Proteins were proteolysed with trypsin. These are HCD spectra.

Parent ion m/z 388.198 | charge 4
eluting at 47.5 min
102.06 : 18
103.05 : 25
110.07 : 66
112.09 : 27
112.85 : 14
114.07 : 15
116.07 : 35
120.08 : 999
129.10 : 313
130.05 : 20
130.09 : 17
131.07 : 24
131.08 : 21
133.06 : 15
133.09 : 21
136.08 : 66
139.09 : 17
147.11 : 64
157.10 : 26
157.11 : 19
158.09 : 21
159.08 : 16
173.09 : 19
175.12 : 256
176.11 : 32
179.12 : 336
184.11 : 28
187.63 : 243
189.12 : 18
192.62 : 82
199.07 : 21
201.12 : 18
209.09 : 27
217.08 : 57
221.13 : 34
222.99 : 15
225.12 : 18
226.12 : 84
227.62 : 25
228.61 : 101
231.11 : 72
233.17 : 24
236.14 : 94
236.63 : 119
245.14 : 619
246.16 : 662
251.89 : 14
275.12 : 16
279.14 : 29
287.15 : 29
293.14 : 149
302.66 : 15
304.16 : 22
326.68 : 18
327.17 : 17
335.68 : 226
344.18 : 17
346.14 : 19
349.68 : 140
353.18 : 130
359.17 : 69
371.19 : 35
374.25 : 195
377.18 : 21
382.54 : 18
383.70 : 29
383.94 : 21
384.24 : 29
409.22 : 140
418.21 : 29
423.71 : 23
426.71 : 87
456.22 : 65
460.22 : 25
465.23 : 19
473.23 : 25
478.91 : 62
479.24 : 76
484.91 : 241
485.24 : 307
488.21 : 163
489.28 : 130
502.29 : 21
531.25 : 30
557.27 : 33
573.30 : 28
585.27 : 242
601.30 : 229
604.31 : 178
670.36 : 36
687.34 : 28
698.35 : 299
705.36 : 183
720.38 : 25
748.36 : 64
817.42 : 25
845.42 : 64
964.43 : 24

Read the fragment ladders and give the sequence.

Given a precursor m/z of 388.198 and a charge of 4+, the neutral mass equals 1548.763 Da.

The y ions, taken from the C-terminus, build up from water plus a proton (19.018):
y1 175.12: +156.10 = R
y2 246.16: +71.04 = A
y3 374.25: +128.09 = K
y4 489.28: +115.03 = D
y5 604.31: +115.03 = D
y6 705.36: +101.05 = T
Intact peptide (MH+) less the final y ion: 844.41 = a gap, not read here

b series, N-terminal end first, starting from the mass of a proton (1.007):
b 456.22: +455.21 = a gap, not read here
b 585.27: +129.05 = E
b 698.35: +113.08 = L/I
b 845.42: +147.07 = F

From these steps alone: (455.21 Da)ELFTDDKAR. I and L are not distinguished.

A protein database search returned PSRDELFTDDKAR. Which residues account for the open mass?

- PSRD: calculated 455.213, observed 455.21
Calculated mass 1548.753 Da; observed 1548.763 Da.

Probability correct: 99%
Marked peaks:
- immonium F, 120.08
- y2, 246.16
- y4(2+), 245.14
- y3-17(2+), 179.12
- y12(3+) isotope, 485.24
- b6, 698.35
- y1, 175.12
- y3(2+), 187.63
- b5, 585.27
- y12(3+), 484.91
- y3, 374.25
- y6, 705.36
- y5, 604.31
- int(SRDE), 488.21
- b5(2+), 293.14
- b6(2+), 349.68
- y6(2+), 353.18
- y4, 489.28
- y4-17(2+), 236.63
- b4(2+), 228.61
- y4-18(2+), 236.14
- y7(2+), 426.71
- int(SRD), 359.17
- b4, 456.22
- b7, 845.42
- int(TD), 217.08
- a6, 670.36
- a5, 557.27
- b9(2+), 531.25
- prec-18(4+), 383.70
- y7-17(2+), 418.21
- y6-18, 687.34
- immonium R-17, 112.09
- a2, 157.10
- a7, 817.42
- int(TD-18), 199.07
- prec-17(4+), 383.94
- y1-17, 158.09
- y1-18, 157.11
- immonium E, 102.06
- y6-18(2+), 344.18